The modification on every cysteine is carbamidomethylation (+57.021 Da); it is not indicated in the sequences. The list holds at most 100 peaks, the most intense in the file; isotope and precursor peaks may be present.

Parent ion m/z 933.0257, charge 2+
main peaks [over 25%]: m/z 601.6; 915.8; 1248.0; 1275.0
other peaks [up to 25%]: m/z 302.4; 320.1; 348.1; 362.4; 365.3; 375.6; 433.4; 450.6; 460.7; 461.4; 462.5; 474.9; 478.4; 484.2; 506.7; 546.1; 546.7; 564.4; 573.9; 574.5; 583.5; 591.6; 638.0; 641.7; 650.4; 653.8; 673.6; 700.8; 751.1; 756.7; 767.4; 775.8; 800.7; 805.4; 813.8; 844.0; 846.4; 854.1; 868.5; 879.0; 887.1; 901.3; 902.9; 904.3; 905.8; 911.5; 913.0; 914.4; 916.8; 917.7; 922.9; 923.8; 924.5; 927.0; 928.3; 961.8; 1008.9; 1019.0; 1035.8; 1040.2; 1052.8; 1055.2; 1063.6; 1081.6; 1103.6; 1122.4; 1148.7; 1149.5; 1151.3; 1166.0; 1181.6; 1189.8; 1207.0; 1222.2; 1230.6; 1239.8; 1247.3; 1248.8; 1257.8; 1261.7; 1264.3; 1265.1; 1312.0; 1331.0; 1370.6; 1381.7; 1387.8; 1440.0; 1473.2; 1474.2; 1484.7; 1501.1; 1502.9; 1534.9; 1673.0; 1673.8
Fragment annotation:
601.6  y5
700.8  y6
813.8  y7
1275.0  y11
638.0  y11^2+
1387.8  y12
1501.1  y13
751.1  y13^2+
800.7  y14^2+
365.3  b3
591.6  b5
1265.1  b11
846.4  b15^2+
1257.8  y11-NH3
460.7  b4-H2O
461.4  b4-NH3
574.5  b5-NH3
1035.8  b9-NH3
1148.7  b10-NH3
1248.0  b11-NH3
1473.2  b13-H2O
1673.0  b15-H2O
450.6  a4
462.5  b4-NH3 13C
1248.8  b11-NH3 13C
1474.2  b13-H2O 13C
Top candidate: QHVIIPNHILVPEAER 0.99
PTMs: none | Formula: C84H137N25O23 | Calculated mass: 1864.0319 Da | Error: +2.6 ppm | Bonds covered: 8 of 15 | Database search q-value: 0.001 | Measured neutral mass: 1864.037 Da | Order not fixed by the main ion series: Q1-H2, P6-I9, P12-E15

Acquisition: Sample organism: Arabidopsis thaliana. The sample: material: leaf; time: 6 weeks after germination; medium: soil, short-day; extract: Strep-Tactin XT affinity pull-down eluate. Cleaved with trypsin. The instrument was Q Exactive HF, and the fragmentation method was CID. The fragment scans are low resolution (about ±0.5 m/z).